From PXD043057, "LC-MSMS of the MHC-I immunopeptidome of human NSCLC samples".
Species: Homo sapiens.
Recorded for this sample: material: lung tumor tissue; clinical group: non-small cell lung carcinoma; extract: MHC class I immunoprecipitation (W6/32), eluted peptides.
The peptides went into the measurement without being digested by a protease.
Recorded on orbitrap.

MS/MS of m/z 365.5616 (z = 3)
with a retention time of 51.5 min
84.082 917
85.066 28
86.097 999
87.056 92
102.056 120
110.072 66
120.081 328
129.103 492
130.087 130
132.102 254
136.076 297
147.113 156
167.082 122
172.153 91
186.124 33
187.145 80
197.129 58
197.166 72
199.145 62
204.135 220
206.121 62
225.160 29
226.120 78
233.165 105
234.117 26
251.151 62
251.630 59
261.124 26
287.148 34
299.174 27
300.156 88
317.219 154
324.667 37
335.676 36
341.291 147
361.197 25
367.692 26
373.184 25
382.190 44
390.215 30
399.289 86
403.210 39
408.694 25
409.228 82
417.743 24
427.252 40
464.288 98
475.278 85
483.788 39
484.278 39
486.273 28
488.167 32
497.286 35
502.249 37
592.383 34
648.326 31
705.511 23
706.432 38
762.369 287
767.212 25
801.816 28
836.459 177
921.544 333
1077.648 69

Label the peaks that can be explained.
y1 147.113, y2 204.135, y3 317.219, y4 464.288, y5 592.383, y6 706.432, y7++ 427.252, y8++ 483.788, y1-H2O 129.103, y1-NH3 130.087, y8-NH3++ 475.278, b2-NH3 225.160, b3-H2O++ 186.124, b4-NH3 486.273, int(FNK) 390.215, immonium K-NH3 84.082, immonium L/I 86.097, immonium N 87.056, immonium F 120.081

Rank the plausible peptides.
#1 KLFNKFIGK (prob. 99%)